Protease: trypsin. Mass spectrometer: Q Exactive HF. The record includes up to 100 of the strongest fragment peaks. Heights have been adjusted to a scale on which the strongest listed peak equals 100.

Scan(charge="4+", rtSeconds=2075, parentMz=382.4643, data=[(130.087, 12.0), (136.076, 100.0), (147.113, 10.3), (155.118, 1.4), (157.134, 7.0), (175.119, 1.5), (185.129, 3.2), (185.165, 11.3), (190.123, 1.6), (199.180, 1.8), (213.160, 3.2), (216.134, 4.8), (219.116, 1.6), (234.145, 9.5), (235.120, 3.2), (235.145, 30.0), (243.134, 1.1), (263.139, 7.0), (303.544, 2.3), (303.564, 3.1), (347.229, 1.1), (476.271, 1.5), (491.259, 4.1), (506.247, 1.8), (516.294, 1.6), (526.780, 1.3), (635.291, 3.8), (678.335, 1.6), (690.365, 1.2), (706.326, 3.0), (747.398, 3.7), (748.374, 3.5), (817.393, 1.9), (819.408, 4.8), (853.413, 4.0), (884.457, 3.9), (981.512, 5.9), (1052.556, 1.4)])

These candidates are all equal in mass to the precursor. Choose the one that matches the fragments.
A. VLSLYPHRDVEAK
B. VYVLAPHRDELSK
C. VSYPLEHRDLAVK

B
The matched b and y ions number 2 for A, 11 for B and 1 for C.

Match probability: 99%
Labelled peaks:
| m/z | ion |
|---|---|
| 147.11 | y1 |
| 234.15 | y2 |
| 347.23 | y3 |
| 476.27 | y4 |
| 747.40 | y6 |
| 884.46 | y7 |
| 981.51 | y8 |
| 491.26 | y8++ |
| 1052.56 | y9 |
| 526.78 | y9++ |
| 263.14 | b2 |
| 130.09 | y1-NH3 |
| 216.13 | y2-H2O |
| 235.15 | a2 |
| 157.13 | int(LA-CO) |
| 185.13 | int(LA) |
| 185.17 | int(VL-CO) |
| 213.16 | int(VL) |
| 235.12 | int(PH) |
| 243.13 | int(EL) |
| 506.25 | int(PHRD) |
| 635.29 | int(PHRDE) |
| 748.37 | int(PHRDEL) |
| 136.08 | imm(Y) |